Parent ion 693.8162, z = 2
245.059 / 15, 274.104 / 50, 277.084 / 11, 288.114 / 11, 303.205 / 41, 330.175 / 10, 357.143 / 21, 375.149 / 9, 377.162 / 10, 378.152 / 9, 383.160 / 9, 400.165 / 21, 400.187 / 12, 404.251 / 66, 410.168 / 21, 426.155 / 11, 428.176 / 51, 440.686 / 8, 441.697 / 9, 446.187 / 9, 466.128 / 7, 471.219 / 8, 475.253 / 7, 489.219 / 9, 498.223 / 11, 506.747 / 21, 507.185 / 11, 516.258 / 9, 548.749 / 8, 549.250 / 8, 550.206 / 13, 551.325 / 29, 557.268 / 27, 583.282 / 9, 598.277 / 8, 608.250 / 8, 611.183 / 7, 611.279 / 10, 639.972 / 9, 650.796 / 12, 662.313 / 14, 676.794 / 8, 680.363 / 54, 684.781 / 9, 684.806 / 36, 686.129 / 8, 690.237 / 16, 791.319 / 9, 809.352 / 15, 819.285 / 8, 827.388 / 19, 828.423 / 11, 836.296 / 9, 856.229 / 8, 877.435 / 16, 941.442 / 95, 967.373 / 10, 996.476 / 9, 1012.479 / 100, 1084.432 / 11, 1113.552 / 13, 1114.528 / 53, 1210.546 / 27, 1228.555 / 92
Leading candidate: SADTANM[+15.9949]EFTVGK
Estimated probability: 99%
Precursor mass error: +3.3 ppm
Taxon: Caulobacter vibrioides
Neutral mass: 1385.618 Da
Assignments: 303.205: y3; 404.251: y4; 551.325: y5; 680.363: y6; 827.388: y7; 941.442: y8; 471.219: y8++; 1012.479: y9; 506.747: y9++; 557.268: y10++; 1228.555: y11; 274.104: b3; 375.149: b4; 446.187: b5; 836.296: b8; 1084.432: b10; 498.223: y9-NH3++; 548.749: y10-NH3++; 1210.546: y11-H2O; 357.143: b4-H2O; 428.176: b5-H2O; 690.237: b7-NH3; 819.285: b8-NH3; 684.806: p-H2O++; 277.084: internal-M[+15.9949]E; 549.250: y10-NH3++ iso1

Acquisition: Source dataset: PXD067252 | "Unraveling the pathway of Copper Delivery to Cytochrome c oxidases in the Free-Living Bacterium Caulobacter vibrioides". Sample organism: Caulobacter vibrioides NA1000. Recorded for this sample: strain: NA1000; material: whole cells. Digestion of the proteins employed trypsin. The peptides were measured on timsTOF Pro.